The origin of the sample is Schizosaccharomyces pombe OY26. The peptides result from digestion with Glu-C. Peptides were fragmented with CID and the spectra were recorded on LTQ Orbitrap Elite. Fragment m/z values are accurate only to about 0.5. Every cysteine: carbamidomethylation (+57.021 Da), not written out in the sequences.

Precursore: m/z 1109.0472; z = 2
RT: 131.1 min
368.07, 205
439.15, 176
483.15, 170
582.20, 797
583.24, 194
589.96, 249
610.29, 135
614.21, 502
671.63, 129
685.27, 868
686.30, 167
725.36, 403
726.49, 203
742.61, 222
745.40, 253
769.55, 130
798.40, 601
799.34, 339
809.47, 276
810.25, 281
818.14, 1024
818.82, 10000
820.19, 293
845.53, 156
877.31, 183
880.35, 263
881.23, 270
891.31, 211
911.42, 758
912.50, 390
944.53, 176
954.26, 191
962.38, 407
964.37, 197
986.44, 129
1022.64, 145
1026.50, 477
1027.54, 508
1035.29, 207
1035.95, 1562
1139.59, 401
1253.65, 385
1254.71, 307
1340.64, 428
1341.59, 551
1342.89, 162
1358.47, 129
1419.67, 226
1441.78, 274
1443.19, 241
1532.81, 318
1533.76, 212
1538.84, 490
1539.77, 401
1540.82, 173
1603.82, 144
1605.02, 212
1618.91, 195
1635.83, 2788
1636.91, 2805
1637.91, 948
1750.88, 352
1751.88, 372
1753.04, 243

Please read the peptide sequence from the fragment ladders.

Precursor neutral mass is 2216.080 Da (m/z 1109.0472, charge state 2+).

y series, C-terminal end first, starting from the mass of water plus a proton (19.018):
y 614.21: +595.19 = an open gap
y 685.27: +71.06 = A
y 798.40: +113.13 = L/I
y 911.42: +113.02 = L/I
y 1026.50: +115.08 = D
y 1139.59: +113.09 = L/I
y 1253.65: +114.06 = N
y 1340.64: +86.99 = S
y 1441.78: +101.14 = T
y 1538.84: +97.06 = P
y 1635.83: +96.99 = P
y 1750.88: +115.05 = D
Last y ion to MH+: 466.21 = an open gap

b series, read from the N-terminus, starting from a proton (1.007):
b 368.07: +367.06 = an open gap
b 582.20: +214.13 = a mass that would fit D + V, or L/I + T
b 1419.67: +837.47 = an open gap
b 1532.81: +113.14 = L/I
b 1603.82: +71.01 = A
MH+ - H2O - last b ion: 595.26 = an open gap

b 368.07 plus y 1750.88 differs from the neutral mass plus two protons by 99.14 = V

Reading, N- to C-terminus: (367.06 Da)VDPPTSNLDLLA(595.19 Da) (unresolved stretches are given as masses). I and L are not distinguished.

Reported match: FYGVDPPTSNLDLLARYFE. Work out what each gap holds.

367.06: FYG, 367.153 by calculation
595.19: RYFE, 595.275 by calculation
Calculated mass 2216.079 Da; observed 2216.080 Da.

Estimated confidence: very high, 99%
Fragment assignments: 614.21 -> y4, 685.27 -> y5 +A, 798.40 -> y6 +L, 911.42 -> y7 +L, 1026.50 -> y8 +D, 1139.59 -> y9 +L, 1253.65 -> y10 +N, 1340.64 -> y11 +S, 1441.78 -> y12 +T, 1538.84 -> y13 +P, 1635.83 -> y14 +P, 818.82 -> y14++, 1750.88 -> y15 +D, 368.07 -> b3 +FYG, 582.20 -> b5 +VD, 1419.67 -> b13, 1532.81 -> b14 +L, 1603.82 -> b15 +A, 809.47 -> y14-H2O++, 1035.95 -> y18++ or b18++, 583.24 -> b5 isotope, 686.30 -> y5 isotope, 799.34 -> y6 isotope, 912.50 -> y7 isotope, 1254.71 -> y10 isotope, 1533.76 -> b14 isotope, 1539.77 -> y13 isotope, 1636.91 -> y14 isotope, 1751.88 -> y15 isotope